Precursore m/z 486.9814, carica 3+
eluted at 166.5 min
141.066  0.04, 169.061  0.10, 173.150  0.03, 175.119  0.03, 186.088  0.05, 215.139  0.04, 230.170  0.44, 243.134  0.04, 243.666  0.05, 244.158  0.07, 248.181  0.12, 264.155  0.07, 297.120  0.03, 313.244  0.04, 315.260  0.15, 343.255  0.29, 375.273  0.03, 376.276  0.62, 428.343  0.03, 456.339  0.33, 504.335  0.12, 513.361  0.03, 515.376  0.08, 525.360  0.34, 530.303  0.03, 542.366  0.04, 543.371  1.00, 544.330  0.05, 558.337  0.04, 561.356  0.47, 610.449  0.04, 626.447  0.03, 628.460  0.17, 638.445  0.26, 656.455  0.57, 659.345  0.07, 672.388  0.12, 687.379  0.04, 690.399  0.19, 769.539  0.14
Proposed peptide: [+229.1629]-ILSLLEGQK[+229.1629] [99%]
PTMs: a TMT 6/10/11-plex tag on the N-terminus and a TMT 6/10/11-plex tag on K9
Precursor mass error: +0.0 ppm
Bonds covered: 8 of 8
Species: Homo sapiens
Measured neutral mass: 1457.922 Da
Identified fragments: y1 at 376.276, y2 at 504.335, y3 at 561.356, y4 at 690.399, b1 at 343.255, b2 at 456.339, b3 at 543.371, b4 at 656.455, b5 at 769.539, y2-NH3 2+ at 244.158, y3-NH3 at 544.330, y4-H2O at 672.388, b3-H2O at 525.360, b4-H2O at 638.445, a1 at 315.260, a2 at 428.343, a3 at 515.376, a4 at 628.460, int. GQ at 186.088, int. LE-CO at 215.139, int. LE at 243.134, intact tag at 230.170

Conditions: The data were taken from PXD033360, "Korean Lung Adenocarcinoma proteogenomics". Sample organism: Homo sapiens. Sample conditions: material: lung tissue; clinical group: never-smoker lung adenocarcinoma without EGFR or ALK alteration; extract: tryptic peptides, high-pH reversed-phase fraction, global proteome; fraction: 3. Digest: trypsin. The spectra come from Q Exactive, and fragmentation was by HCD.